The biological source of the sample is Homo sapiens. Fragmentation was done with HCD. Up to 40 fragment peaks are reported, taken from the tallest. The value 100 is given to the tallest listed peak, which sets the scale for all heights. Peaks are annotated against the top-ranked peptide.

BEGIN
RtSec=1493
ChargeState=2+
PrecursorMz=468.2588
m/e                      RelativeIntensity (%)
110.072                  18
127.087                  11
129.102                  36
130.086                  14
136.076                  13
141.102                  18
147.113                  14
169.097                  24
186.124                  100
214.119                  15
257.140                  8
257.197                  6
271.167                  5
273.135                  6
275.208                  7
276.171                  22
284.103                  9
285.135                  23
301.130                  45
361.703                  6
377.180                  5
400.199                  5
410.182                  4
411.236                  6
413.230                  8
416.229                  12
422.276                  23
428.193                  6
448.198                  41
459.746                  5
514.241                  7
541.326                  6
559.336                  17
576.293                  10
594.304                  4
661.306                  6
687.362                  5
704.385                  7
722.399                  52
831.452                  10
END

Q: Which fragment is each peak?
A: y1 at 147.113, y2 at 275.208, y3 at 422.276, y4 at 559.336, y5 at 722.399, y5^2 at 361.703, y6^2 at 411.236, b2 at 214.119, b3 at 377.180, b4 at 514.241, b5 at 661.306, y1-H2O at 129.102, y1-NH3 at 130.086, y2-H2O at 257.197, y4-H2O at 541.326, a2 at 186.124, precursor-NH3^2 at 459.746, internal HF-CO at 257.140, internal YH-CO at 273.135, internal FK at 276.171, internal HF at 285.135, internal YH at 301.130, internal VYH at 400.199, internal HFK at 413.230, internal YHF at 448.198, internal YHFK at 576.293, imm(H) at 110.072, imm(Y) at 136.076

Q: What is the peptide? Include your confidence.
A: NVYHFKK, probability 0.99

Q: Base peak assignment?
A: The peak at m/z 186.124 is a2: the first 2 residues (NV), charge 1+, minus CO.

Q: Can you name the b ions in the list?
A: b2, b3, b4 and b5.

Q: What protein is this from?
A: WD repeat domain phosphoinositide-interacting protein 1 (WIPI1, Q5MNZ9), residues 84 to 90.

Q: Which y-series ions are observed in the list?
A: y1, y2, y3, y4, y5 and y6.